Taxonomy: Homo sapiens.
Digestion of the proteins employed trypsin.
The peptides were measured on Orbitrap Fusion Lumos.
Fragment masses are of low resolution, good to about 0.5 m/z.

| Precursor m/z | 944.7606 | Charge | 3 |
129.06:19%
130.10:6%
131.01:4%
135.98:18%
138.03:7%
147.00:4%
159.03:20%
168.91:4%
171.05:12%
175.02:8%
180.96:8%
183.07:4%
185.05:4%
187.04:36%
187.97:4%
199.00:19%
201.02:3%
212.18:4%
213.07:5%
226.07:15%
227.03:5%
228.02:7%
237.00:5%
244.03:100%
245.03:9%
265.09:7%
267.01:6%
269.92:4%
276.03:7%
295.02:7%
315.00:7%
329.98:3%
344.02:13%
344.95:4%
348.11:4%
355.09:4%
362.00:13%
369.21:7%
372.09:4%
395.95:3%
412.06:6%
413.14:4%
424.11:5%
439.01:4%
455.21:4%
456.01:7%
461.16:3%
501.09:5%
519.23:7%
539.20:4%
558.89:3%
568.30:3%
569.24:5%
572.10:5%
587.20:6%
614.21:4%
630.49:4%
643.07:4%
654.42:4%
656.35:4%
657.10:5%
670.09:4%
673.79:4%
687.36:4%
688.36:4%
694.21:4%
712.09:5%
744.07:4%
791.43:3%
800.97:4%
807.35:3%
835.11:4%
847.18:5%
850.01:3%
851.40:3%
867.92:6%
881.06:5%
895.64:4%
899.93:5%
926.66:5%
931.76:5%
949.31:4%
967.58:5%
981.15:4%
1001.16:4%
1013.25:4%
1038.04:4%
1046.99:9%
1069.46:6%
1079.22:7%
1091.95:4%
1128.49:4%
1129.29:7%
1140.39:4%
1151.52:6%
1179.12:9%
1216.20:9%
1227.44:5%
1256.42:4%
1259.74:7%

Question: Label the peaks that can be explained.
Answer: 147.00 -> y1 +K, 519.23 -> y4 +M(+15.99)KP, 187.04 -> b2 +DA, 315.00 -> b4 +GA, 412.06 -> b5 +P, 807.35 -> b8 +TYM, 129.06 -> y1-H2O, 159.03 -> a2, 226.07 -> b3-H2O or y2-H2O, 244.03 -> b3 or y2, 135.98 -> imm Y

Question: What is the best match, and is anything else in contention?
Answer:
#1 DAGAPTYMYEFQYRPSFSSDM(+15.99)KPK | 0.98

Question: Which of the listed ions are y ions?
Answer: y1 and y4.